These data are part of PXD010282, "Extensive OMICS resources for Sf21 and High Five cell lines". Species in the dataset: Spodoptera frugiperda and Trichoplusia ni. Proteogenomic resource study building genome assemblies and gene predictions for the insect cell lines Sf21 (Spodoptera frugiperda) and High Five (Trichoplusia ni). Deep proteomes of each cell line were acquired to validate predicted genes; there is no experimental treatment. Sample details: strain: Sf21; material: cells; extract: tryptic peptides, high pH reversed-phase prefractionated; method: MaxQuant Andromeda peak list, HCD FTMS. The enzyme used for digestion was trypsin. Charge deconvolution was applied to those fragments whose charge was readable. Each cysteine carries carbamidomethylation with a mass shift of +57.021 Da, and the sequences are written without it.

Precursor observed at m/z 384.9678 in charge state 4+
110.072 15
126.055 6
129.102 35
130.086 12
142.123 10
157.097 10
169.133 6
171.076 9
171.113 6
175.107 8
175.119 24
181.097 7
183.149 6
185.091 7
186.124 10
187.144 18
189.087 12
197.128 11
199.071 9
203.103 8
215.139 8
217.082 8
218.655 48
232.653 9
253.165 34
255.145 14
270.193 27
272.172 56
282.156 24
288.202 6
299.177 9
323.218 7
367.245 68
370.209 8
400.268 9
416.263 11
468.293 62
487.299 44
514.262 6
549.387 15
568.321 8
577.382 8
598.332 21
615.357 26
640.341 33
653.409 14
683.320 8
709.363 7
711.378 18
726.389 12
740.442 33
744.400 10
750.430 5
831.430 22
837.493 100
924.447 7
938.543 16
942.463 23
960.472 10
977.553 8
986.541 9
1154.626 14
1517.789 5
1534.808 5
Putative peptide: IRPPLESEQSKPR
Assignment confidence: 99%
Next best: -
Mods: none; Precursor error: +0.1 ppm; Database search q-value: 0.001; Protein match: Protein claret segregational (LOC118267109, A0A2H1WLZ7); Residues: 299-311; Protein's organism: Spodoptera frugiperda
Fragment assignments: 175.12: y1, 272.17: y2, 400.27: y3, 487.30: y4, 615.36: y5, 744.40: y6, 831.43: y7, 960.47: y8, 270.19: b2, 367.25: b3, 232.65: b4^2+, 577.38: b5, 255.15: y2-17, 598.33: y5-17, 299.18: y5-18^2+, 726.39: y6-18, 942.46: y8-18, 253.17: b2-17, 549.39: a5